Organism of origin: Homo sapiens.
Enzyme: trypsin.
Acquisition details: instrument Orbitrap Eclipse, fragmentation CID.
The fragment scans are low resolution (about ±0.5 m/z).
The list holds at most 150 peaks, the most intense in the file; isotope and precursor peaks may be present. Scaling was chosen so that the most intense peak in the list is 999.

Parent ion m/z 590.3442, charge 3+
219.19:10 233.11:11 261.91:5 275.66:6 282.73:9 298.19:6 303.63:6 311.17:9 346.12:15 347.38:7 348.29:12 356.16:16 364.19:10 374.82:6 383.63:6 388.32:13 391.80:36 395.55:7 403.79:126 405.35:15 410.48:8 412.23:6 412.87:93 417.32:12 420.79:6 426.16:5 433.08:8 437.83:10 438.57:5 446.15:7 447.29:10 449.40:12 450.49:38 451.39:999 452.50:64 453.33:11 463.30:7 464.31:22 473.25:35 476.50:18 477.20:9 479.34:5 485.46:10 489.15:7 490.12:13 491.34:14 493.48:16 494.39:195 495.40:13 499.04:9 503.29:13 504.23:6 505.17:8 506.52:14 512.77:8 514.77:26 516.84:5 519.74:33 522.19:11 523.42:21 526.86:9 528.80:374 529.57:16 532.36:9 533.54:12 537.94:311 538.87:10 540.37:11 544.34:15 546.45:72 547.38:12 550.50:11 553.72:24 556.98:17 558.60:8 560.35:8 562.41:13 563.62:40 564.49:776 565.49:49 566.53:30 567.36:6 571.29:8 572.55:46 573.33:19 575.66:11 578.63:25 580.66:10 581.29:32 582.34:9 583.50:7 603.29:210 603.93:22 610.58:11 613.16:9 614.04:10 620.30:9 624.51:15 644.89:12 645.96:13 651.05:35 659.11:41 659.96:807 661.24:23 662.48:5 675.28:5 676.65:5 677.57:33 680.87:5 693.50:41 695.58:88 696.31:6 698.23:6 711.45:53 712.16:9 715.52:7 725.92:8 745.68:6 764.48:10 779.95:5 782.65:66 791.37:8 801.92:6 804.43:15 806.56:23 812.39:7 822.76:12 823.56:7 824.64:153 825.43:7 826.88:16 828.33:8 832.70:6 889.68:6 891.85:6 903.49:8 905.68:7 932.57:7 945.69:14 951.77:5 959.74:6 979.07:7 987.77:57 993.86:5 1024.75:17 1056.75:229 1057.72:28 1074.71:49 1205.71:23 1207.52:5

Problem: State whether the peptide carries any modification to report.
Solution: Yes, the following: a TMTpro tag on the N-terminus and a TMTpro tag on K10.

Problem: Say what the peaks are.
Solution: 451.39 y1, 564.49 y2, 695.58 y3, 782.65 y4, 391.80 y4 2+, 523.42 b2, 711.45 b4, 824.64 b5, 412.87 b5 2+, 987.77 b6, 494.39 b6 2+, 1074.71 b7, 537.94 b7 2+, 1205.71 b8, 603.29 b8 2+, 546.45 y2-H2O, 677.57 y3-H2O, 693.50 b4-H2O, 806.56 b5-H2O, 403.79 b5-H2O 2+, 1056.75 b7-H2O, 528.80 b7-H2O 2+, 547.38 y2-H2O isotope, 565.49 y2 isotope, 1057.72 b7-H2O isotope

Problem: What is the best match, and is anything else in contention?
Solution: [TMTpro]-FATSLYSMIK[TMTpro], 0.99

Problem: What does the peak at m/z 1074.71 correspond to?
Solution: The peak at m/z 1074.71 is assigned to b7, which represents the first 7 residues (FATSLYS), charge 1+.